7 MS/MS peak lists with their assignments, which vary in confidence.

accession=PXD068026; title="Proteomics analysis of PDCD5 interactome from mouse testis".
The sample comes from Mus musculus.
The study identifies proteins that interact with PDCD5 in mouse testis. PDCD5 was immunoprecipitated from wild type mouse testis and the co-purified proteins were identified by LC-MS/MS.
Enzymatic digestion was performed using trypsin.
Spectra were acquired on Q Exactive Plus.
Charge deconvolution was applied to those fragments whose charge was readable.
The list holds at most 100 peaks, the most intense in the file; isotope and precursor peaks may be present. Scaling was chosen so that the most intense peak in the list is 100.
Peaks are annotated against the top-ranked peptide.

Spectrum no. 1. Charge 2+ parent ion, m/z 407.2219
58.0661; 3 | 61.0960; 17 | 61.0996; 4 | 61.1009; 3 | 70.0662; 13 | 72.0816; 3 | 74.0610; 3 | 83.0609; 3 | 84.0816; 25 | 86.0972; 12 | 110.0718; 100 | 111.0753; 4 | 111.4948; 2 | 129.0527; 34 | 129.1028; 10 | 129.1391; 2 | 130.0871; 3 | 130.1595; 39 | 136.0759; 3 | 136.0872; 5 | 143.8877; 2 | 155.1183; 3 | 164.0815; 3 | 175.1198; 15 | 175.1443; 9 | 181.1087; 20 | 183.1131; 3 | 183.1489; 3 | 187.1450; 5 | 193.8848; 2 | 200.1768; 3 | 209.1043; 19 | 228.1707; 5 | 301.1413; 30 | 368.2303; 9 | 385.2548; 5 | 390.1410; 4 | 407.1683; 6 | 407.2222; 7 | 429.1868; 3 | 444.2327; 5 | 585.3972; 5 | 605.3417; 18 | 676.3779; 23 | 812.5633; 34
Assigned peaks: 175.1198 y1 +R, 385.2548 y3 +PI, 605.3417 y5 +GY, 676.3779 y6 +A, 209.1043 b2 +HA, 429.1868 b4 +GY, 368.2303 y3-NH3, 181.1087 a2, 407.2222 prec(2+), 70.0662 imm(P), 86.0972 imm(L/I), 110.0718 imm(H), 136.0759 imm(Y), 111.0753 imm(H) iso1
Top candidate: HAGYPIR
P(correct): 0.85

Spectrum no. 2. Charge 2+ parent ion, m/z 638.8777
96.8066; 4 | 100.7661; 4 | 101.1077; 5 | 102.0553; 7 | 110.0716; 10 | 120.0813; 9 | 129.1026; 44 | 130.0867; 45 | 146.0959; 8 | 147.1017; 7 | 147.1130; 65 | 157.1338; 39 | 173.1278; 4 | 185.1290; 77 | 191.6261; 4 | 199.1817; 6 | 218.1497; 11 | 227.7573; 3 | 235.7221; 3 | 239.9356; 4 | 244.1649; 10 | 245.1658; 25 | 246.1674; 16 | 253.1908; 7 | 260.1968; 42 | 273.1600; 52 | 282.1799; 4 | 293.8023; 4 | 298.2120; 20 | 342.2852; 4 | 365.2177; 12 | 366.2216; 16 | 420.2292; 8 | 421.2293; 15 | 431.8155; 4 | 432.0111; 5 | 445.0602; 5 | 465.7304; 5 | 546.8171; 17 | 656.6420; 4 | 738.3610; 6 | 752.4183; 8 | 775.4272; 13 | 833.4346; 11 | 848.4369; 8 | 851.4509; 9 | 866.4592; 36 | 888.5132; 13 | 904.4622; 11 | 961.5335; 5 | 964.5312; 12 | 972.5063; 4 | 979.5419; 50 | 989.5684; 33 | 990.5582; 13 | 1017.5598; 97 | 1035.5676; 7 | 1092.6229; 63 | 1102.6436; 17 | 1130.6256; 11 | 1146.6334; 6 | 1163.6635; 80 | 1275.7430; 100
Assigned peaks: 147.1130 y1 +K, 260.1968 y2 +L, 752.4183 y6, 866.4592 y7 +N, 979.5419 y8 +L, 1092.6229 y9 +L, 546.8171 y9(2+), 1163.6635 y10 +A, 185.1290 b2 +IA, 298.2120 b3 +L, 775.4272 b7, 888.5132 b8 +L, 1017.5598 b9 +E, 129.1026 y1-H2O, 130.0867 y1-NH3, 961.5335 y8-H2O, 1146.6334 y10-NH3, 157.1338 a2, 989.5684 a9, 101.1077 imm(K), 102.0553 imm(E)
Top candidate: IALLNVELELK plus a sodium ion in place of a proton (+21.982 Da), site not determined
P(correct): 0.90

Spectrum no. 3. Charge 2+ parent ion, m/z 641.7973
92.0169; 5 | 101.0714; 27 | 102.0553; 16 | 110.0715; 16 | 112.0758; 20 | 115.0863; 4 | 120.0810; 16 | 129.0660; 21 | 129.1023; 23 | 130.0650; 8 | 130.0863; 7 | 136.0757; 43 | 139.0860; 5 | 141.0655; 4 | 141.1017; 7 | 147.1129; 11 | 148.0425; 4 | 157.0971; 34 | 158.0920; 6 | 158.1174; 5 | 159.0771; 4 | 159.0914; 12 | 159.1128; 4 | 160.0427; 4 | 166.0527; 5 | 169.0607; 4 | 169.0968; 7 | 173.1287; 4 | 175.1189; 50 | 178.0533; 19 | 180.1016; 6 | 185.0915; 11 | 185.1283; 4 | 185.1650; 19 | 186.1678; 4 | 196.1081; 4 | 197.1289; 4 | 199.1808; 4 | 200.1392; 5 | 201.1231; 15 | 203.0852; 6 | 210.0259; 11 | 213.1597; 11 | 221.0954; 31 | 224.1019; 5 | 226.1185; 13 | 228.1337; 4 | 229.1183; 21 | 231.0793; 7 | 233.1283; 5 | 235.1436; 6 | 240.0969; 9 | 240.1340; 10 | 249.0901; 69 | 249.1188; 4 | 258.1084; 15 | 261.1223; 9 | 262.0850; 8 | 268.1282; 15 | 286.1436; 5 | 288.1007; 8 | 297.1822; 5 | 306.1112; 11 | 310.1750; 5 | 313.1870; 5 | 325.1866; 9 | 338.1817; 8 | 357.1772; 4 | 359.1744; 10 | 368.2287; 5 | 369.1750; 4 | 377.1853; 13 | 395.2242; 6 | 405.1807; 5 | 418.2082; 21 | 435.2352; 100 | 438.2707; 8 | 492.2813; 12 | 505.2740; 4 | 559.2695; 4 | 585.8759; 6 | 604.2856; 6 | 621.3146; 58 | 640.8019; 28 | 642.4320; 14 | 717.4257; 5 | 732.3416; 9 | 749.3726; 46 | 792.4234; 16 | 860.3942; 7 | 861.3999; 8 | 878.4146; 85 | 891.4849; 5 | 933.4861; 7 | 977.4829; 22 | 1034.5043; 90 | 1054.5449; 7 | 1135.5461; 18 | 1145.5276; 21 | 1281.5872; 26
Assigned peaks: 175.1189 y1 +R, 338.1817 y2 +Y, 435.2352 y3 +P, 621.3146 y4 +W, 749.3726 y5 +Q, 878.4146 y6 +E, 977.4829 y7 +V, 1034.5043 y8 +G, 1135.5461 y9 +T, 249.0901 b2 +M[Oxidation]T, 306.1112 b3 +G, 405.1807 b4 +V, 158.0920 y1-NH3, 418.2082 y3-NH3, 604.2856 y4-NH3, 732.3416 y5-NH3, 559.2695 y9-H2O(2+), 185.0915 b2-CH4SO, 231.0793 b2-H2O, 288.1007 b3-H2O, 221.0954 a2, 377.1853 a4, 129.1023 internal GV-CO, 141.0655 internal TG-H2O, 157.0971 internal GV, 159.0771 internal TG, 201.1231 internal VE-CO, 229.1183 internal VE, 233.1283 internal PY-CO, 240.0969 internal EQ-H2O, 258.1084 internal EQ, 261.1223 internal PY, 357.1772 internal VEQ, 101.0714 imm(Q), 102.0553 imm(E), 136.0757 imm(Y), 159.0914 imm(W)
Top candidate: M[Oxidation]TGVEQWPYR
P(correct): 0.99

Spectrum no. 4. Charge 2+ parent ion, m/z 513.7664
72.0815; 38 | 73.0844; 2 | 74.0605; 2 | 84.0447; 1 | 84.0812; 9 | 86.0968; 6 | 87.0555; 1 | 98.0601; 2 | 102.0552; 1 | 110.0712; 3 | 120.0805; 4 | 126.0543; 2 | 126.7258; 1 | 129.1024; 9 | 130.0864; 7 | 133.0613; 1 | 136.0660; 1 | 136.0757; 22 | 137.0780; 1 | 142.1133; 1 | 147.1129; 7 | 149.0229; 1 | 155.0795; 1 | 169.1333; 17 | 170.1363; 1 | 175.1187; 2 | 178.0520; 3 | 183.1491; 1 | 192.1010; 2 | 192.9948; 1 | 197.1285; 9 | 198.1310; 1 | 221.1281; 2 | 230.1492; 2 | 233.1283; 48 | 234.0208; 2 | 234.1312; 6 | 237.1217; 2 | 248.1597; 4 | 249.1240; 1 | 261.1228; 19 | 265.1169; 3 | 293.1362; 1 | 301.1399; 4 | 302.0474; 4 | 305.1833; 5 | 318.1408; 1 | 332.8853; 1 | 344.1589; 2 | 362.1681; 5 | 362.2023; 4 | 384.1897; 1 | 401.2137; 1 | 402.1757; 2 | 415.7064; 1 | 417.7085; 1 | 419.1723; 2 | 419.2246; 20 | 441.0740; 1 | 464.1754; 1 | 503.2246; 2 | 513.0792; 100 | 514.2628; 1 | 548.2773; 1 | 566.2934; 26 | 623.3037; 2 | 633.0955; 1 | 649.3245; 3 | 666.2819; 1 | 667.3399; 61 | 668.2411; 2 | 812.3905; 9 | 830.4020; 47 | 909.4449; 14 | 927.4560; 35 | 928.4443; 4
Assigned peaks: 147.1129 y1 +K, 248.1597 y2 +T, 305.1833 y3 +G, 362.2023 y4 +G, 419.2246 y5 +G, 566.2934 y6 +F, 667.3399 y7 +T, 830.4020 y8 +Y, 415.7064 y8(2+), 927.4560 y9 +P, 197.1285 b2 +VP, 129.1024 y1-H2O, 130.0864 y1-NH3, 230.1492 y2-H2O, 401.2137 y5-H2O, 548.2773 y6-H2O, 649.3245 y7-H2O, 812.3905 y8-H2O, 909.4449 y9-H2O, 169.1333 a2, 221.1281 internal TF-CO, 233.1283 internal PY-CO, 237.1217 internal YT-CO, 249.1240 internal TF, 261.1228 internal PY, 265.1169 internal YT, 344.1589 internal PYT-H2O, 362.1681 internal PYT, 72.0815 imm(V), 74.0605 imm(T), 84.0812 imm(K-NH3), 120.0805 imm(F), 136.0757 imm(Y), 73.0844 imm(V) iso1, 137.0780 imm(Y) iso1, 170.1363 a2 iso1, 198.1310 b2 iso1, 234.1312 internal PY-CO iso1
Top candidate: VPYTFGGGTK
P(correct): 0.99

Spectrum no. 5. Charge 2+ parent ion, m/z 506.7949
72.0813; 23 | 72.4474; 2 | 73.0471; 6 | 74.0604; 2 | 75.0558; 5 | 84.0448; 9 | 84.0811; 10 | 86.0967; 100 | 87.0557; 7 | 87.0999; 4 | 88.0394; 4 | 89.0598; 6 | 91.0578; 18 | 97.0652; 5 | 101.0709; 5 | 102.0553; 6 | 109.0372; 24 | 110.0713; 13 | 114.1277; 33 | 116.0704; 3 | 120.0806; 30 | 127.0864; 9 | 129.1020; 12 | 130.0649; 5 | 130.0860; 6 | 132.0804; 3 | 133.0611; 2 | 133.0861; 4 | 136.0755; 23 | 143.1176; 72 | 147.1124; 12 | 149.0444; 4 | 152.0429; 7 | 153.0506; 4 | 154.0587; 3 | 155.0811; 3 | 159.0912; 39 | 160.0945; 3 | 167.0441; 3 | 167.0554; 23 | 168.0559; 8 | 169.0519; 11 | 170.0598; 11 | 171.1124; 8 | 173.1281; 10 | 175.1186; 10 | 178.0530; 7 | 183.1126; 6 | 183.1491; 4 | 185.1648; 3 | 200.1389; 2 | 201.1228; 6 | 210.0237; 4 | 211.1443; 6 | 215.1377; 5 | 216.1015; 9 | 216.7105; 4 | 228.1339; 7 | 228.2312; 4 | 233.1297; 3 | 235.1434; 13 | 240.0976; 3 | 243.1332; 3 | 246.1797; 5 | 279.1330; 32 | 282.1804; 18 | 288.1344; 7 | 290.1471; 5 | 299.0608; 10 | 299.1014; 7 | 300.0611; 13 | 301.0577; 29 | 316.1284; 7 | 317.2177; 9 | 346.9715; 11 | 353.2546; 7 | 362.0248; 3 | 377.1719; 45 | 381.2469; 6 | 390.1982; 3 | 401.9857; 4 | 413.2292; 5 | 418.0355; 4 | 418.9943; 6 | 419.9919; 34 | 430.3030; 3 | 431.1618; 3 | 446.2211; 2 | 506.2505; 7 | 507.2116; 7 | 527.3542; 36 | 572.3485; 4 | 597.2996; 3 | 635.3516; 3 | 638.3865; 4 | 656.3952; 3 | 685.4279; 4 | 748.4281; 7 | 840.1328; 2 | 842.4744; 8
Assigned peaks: 147.1124 y1 +K, 246.1797 y2 +V, 317.2177 y3 +A, 430.3030 y4 +L, 527.3542 y5 +P, 656.3952 y6 +E, 842.4744 y7 +W, 171.1124 b2 +GI, 129.1020 y1-H2O, 130.0860 y1-NH3, 638.3865 y6-H2O, 413.2292 y7-NH3(2+), 143.1176 a2, 282.1804 internal PLA, 381.2469 internal PLAV, 72.0813 imm(V), 84.0448 imm(E-H2O), 84.0811 imm(K-NH3), 86.0967 imm(L/I), 102.0553 imm(E), 159.0912 imm(W), 87.0999 imm(L/I) iso1, 160.0945 imm(W) iso1
Top candidate: GIWEPLAVK
P(correct): 0.95

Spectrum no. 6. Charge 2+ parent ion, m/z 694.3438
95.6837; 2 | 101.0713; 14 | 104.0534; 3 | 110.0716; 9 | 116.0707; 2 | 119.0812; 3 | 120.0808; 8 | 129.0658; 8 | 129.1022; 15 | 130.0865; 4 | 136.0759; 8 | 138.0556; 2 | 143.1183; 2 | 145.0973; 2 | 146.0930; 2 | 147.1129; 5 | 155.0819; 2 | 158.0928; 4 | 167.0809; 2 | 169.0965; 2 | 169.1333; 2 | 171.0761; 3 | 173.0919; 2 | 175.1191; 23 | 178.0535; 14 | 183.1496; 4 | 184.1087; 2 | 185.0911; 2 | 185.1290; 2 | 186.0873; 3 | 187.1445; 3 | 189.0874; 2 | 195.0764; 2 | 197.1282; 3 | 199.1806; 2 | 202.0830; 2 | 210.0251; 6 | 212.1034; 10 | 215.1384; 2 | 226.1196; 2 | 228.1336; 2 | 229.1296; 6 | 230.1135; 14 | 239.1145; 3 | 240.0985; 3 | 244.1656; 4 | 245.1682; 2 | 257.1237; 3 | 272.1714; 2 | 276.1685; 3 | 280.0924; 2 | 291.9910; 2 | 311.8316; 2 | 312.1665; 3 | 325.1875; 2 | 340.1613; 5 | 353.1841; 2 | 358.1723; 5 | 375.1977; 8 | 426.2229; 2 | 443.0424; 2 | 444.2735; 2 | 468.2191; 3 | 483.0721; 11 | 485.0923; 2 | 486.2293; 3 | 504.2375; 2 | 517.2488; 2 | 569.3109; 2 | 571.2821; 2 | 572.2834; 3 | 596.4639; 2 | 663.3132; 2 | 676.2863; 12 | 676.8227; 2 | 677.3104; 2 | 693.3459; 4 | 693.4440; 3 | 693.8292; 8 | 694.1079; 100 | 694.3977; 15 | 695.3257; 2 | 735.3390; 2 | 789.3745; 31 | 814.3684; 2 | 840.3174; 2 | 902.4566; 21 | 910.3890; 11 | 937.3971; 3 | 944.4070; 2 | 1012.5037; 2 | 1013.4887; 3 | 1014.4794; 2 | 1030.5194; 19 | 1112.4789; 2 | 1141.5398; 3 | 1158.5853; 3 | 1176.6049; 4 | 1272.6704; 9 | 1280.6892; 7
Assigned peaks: 175.1191 y1 +R, 375.1977 y3 +AE, 504.2375 y4 +E, 676.2863 y5 +D[Carbamidomethyl], 789.3745 y6 +L, 902.4566 y7 +I, 1030.5194 y8 +Q, 1158.5853 y9 +Q, 129.0658 b2 +GA, 230.1135 b3 +T, 358.1723 b4 +Q, 486.2293 b5 +Q, 1013.4887 b9, 158.0928 y1-NH3, 1012.5037 y8-H2O, 1141.5398 y9-NH3, 571.2821 y9-NH3(2+), 212.1034 b3-H2O, 340.1613 b4-H2O, 468.2191 b5-H2O, 101.0713 a2, 145.0973 internal AT-CO, 155.0819 internal AT-H2O, 173.0919 internal AT, 229.1296 internal QQ-CO, 257.1237 internal QQ
Top candidate: GATQQILD[Carbamidomethyl]EAER
P(correct): 0.70

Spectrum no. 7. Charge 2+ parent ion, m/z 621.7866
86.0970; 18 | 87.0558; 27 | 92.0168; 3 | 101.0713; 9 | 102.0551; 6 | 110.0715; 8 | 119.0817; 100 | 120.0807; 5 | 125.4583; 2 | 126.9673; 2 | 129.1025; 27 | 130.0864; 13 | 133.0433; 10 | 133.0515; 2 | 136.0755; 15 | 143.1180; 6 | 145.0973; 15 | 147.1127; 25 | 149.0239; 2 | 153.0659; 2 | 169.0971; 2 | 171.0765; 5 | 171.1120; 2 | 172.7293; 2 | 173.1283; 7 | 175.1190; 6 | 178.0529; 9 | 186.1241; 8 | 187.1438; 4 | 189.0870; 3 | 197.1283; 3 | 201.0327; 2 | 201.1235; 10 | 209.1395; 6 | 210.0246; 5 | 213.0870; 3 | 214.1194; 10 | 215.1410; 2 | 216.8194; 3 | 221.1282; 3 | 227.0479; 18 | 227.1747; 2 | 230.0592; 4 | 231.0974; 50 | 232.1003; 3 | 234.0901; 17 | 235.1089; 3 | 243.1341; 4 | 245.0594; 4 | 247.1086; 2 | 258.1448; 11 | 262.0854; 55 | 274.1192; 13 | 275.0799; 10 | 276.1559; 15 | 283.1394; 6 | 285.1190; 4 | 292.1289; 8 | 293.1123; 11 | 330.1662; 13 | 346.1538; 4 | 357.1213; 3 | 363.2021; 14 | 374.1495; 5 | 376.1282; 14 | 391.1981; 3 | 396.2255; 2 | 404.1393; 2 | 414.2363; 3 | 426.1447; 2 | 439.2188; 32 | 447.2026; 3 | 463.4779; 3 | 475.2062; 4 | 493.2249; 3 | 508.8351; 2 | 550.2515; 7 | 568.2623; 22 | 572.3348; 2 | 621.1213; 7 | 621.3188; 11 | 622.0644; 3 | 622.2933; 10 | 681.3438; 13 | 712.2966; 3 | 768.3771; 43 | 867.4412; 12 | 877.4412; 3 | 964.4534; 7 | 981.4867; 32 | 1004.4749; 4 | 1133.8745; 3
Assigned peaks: 147.1127 y1 +K, 276.1559 y2 +E, 439.2188 y3 +Y, 568.2623 y4 +E, 681.3438 y5 +L, 768.3771 y6 +S, 867.4412 y7 +V, 981.4867 y8 +N, 262.0854 b2 +TC[Carbamidomethyl], 376.1282 b3 +N, 129.1025 y1-H2O, 130.0864 y1-NH3, 258.1448 y2-H2O, 550.2515 y4-H2O, 964.4534 y8-NH3, 234.0901 a2, 330.1662 internal SLE, 374.1495 internal C[Carbamidomethyl]NV, 414.2363 internal NVSL, 86.0970 imm(L/I), 87.0558 imm(N), 102.0551 imm(E), 133.0433 imm(C(cam)), 136.0755 imm(Y)
Top candidate: TC[Carbamidomethyl]NVSLEYEK
P(correct): 0.99